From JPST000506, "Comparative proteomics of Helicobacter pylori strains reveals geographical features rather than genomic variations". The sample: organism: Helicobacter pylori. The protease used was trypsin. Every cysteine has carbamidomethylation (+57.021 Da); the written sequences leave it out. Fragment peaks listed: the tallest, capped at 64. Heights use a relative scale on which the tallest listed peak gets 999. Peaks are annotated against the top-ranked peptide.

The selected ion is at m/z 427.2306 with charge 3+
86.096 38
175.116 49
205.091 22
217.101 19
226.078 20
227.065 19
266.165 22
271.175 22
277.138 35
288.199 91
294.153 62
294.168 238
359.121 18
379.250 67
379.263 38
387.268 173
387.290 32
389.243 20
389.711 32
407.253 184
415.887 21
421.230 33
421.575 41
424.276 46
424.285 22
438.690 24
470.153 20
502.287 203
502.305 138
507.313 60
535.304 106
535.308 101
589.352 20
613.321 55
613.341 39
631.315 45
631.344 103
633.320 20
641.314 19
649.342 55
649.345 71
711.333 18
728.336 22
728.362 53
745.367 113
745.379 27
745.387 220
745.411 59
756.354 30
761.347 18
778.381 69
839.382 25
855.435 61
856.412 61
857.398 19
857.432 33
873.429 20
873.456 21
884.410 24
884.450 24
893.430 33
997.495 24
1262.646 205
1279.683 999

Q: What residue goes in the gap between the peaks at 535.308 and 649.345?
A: The two peaks differ by 114.037; this matches asparagine (N), residue mass 114.043.

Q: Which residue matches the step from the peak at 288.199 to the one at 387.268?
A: Measured gap 99.069 versus residue mass 99.068: a match to valine (V).

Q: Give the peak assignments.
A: 175.116 y_1 +R | 288.199 y_2 +L | 387.268 y_3 +V | 502.305 y_4 +D | 631.344 y_5 +E | 745.387 y_6 +N | 873.429 y_7 +Q | 294.168 b_2 +RH | 407.253 b_3 +I | 535.308 b_4 +Q | 649.345 b_5 +N | 778.381 b_6 +E | 893.430 b_7 +D | 271.175 y_2-NH3 | 613.321 y_5-H2O | 728.362 y_6-NH3 | 855.435 y_7-H2O | 856.412 y_7-NH3 | 277.138 b_2-NH3 | 389.243 b_3-H2O | 379.263 a_3 | 507.313 a_4 | 421.230 prec-H2O+++ | 1279.683 prec | 359.121 internal-NED | 86.096 imm(L/I)

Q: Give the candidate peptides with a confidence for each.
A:
  RHIQNEDVLR (confidence 99%)

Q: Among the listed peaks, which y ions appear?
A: y1, y2, y3, y4, y5, y6 and y7.

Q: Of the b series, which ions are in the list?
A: b2, b3, b4, b5, b6 and b7.